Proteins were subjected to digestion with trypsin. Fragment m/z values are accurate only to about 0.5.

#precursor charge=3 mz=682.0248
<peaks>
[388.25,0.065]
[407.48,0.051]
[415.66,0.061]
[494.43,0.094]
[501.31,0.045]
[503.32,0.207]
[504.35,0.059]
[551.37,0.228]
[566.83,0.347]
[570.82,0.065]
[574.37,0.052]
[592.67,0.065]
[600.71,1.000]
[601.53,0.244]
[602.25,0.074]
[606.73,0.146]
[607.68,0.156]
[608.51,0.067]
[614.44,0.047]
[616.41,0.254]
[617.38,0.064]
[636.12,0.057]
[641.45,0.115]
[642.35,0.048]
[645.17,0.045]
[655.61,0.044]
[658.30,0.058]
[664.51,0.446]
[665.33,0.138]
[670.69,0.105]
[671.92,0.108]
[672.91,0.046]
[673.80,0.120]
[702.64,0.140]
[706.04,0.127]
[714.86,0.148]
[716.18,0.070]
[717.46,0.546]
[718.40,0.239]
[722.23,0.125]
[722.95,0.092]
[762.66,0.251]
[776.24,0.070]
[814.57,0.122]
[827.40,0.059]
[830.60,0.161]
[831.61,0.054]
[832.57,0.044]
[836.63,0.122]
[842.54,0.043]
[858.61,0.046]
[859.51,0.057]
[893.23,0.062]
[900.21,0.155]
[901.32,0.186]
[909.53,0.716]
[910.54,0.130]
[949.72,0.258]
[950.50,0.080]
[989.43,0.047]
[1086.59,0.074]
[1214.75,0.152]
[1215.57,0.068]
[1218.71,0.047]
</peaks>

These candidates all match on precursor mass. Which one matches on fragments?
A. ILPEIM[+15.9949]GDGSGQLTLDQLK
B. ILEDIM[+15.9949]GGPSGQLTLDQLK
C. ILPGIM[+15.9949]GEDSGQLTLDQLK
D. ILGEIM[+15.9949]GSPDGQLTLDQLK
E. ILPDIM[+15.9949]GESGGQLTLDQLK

Option C. The b and y ions that match come to 11 for A, 11 for B, 17 for C, 12 for D and 11 for E.

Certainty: 0.99
Identified fragments: y3 = 388.25, b5 = 494.43, y4 = 503.32, y4 isotope = 504.35, b12 2+ = 607.68, y5 = 616.41, y5 isotope = 617.38, b6 = 641.45, b6 isotope = 642.35, b13 2+ = 664.51, y12 2+ = 673.80, y13 2+ = 702.64, b14-H2O 2+ = 706.04, b14 2+ = 714.86, y6 = 717.46, y6 isotope = 718.40, b15-H2O 2+ = 762.66, b8 = 827.40, y7 = 830.60, y7 isotope = 831.61, y17 2+ = 909.53, b18 2+ = 949.72, b11 = 1086.59, b12 = 1214.75, b12 isotope = 1215.57